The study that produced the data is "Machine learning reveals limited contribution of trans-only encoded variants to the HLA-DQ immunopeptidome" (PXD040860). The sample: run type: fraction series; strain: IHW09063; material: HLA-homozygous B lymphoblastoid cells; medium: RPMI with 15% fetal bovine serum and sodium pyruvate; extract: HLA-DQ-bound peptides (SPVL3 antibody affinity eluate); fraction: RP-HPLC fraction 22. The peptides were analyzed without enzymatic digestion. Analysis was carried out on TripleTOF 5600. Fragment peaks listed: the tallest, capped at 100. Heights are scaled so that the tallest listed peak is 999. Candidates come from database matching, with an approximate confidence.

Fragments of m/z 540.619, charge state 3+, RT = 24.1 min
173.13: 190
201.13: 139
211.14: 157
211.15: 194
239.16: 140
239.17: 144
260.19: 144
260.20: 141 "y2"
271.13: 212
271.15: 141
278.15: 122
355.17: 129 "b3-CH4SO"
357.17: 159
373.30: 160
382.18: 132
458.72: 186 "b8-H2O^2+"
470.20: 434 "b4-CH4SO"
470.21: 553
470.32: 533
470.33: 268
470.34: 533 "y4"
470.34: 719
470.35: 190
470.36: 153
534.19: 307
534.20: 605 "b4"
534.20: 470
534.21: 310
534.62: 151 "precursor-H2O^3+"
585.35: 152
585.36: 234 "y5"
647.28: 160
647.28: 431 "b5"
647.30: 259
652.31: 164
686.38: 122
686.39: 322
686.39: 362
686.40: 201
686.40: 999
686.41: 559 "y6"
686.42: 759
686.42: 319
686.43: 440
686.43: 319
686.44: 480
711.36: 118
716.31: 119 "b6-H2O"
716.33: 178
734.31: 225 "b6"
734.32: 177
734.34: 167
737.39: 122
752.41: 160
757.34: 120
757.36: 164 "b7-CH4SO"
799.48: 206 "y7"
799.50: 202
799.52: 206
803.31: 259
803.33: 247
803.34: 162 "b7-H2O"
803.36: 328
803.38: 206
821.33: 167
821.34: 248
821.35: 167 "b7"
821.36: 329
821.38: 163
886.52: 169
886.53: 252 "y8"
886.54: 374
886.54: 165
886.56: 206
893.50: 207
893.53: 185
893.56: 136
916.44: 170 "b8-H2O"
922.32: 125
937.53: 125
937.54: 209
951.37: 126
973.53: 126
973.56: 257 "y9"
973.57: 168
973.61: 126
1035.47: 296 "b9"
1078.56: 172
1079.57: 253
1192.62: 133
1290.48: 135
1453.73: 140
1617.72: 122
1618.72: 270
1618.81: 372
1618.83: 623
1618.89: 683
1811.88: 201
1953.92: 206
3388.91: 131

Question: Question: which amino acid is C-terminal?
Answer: K (lysine).

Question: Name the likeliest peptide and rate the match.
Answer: DRM(+15.99)DLSSITDPLIK (0.99)

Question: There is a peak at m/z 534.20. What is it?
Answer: Peak m/z 534.20 -> b4: the first 4 residues (DRMD), charge 1+.

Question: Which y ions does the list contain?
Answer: y2, y4, y5, y6, y7, y8 and y9.